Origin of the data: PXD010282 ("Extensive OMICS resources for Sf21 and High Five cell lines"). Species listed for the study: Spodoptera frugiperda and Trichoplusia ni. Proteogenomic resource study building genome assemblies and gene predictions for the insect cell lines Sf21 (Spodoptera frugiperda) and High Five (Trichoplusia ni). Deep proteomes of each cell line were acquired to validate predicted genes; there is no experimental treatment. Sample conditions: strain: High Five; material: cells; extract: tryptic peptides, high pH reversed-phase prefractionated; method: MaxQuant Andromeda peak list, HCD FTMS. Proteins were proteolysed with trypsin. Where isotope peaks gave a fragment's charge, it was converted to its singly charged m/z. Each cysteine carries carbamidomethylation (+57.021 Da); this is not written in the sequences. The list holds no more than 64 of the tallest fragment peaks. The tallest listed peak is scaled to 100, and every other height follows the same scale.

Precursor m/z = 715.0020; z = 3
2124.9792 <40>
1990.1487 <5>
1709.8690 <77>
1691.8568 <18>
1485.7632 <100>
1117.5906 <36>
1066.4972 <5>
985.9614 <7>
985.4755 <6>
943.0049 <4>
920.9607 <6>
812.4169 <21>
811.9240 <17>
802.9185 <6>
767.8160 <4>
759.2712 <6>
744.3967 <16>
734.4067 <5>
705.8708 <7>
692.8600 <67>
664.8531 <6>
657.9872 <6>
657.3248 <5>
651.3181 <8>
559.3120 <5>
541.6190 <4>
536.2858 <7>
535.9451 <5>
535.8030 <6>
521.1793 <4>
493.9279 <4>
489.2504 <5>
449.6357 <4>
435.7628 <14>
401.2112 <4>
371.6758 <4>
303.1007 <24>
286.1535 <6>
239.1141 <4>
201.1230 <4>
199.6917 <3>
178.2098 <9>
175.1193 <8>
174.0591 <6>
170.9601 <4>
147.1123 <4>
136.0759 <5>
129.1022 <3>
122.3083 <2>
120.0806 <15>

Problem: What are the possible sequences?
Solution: [Acetyl]-MEMSHTGGAEAESLLRPER
Confidence: 0.99
Could also be: none found

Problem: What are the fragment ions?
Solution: y14 = 1485.7632, y16 = 1709.8690, y13²⁺ = 692.8600, b2 = 303.1007, y16-H2O = 1691.8568, y15²⁺ = 811.9240, y7²⁺ = 435.7628, y1 = 175.1193, y15-H2O²⁺ = 802.9185, b1 = 174.0591, b6 = 759.2712, y17²⁺ = 920.9607, y18²⁺ = 985.4755, y2-H2O = 286.1535, y9²⁺ = 535.8030, internal-SL = 201.1230, y3 = 401.2112, internal-HT = 239.1141, b4 = 521.1793